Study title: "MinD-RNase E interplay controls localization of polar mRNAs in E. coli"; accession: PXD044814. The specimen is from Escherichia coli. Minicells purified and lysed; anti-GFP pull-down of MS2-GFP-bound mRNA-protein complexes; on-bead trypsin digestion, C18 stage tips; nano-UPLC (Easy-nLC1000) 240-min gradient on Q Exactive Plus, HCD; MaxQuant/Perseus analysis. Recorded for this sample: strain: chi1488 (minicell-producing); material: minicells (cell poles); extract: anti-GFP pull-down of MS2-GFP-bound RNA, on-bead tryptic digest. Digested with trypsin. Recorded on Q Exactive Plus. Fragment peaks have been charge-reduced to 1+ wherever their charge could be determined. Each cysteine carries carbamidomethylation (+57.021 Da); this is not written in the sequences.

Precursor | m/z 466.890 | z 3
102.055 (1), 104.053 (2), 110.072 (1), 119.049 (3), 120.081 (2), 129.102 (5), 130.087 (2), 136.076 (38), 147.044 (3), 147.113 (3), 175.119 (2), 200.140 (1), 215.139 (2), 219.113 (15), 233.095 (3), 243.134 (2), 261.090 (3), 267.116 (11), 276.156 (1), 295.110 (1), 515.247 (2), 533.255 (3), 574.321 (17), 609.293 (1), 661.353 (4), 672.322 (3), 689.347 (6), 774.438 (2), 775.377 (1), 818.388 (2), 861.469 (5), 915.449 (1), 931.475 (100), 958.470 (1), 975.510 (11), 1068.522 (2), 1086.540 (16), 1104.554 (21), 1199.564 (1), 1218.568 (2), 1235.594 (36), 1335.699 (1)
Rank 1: YMENSLKEQEK
How sure: very strong, 99%
Runners-up: none
Modifications: none | Formula: C59H95N15O22S | Organism: Escherichia coli | Order not fixed by the main ion series: E8-Q9
Interpreted peaks: E immonium 102.055; M immonium 104.053; y1-H2O 129.102; y1-NH3 130.087; Y immonium 136.076; y1 147.113; internal ME-CO 233.095; internal ME 261.090; a2 267.116; y2 276.156; b2 295.110; y4-H2O 515.247; y4 533.255; y10-H2O++ 609.293; y5 661.353; y6 774.438; y7 861.469; y8 975.510; y9-H2O 1086.540; y9 1104.554; y10-NH3 1218.568; y10 1235.594